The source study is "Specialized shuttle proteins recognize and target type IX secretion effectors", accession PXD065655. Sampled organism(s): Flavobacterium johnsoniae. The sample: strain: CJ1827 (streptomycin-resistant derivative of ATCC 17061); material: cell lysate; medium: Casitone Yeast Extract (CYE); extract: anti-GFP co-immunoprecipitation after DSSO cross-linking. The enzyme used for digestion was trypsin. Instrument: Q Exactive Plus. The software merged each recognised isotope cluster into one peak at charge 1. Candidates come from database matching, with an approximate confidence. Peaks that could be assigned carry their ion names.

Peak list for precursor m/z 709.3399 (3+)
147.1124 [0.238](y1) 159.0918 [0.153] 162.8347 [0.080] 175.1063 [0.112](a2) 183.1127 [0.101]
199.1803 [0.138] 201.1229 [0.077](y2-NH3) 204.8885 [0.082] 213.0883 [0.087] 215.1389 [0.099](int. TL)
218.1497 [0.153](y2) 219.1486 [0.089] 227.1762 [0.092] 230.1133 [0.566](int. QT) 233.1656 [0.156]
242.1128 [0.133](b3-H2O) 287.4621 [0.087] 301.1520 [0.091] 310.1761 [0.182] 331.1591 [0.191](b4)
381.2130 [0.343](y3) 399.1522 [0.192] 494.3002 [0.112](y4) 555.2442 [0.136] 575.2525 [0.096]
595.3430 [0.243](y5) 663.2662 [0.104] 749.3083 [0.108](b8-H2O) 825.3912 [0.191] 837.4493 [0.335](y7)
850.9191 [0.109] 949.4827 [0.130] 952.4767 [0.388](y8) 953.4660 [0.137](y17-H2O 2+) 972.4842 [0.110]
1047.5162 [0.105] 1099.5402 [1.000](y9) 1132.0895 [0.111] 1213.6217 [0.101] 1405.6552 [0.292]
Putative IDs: {"TTGAYGESFLFDNQTLYAK": 0.99}
Theoretical neutral mass: 2125.0004 Da
Precursor mass error: -1.2 ppm
Bonds covered: 9 of 18
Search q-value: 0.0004
Protein match: alpha-L-rhamnosidase (BKM63_19730, A0A1J7CF70)
Location: 509-527
Species: Flavobacterium johnsoniae
Measured neutral mass: 2124.998 Da
Order not fixed by the main ion series: T1-A4, Y5-L10, N13-Q14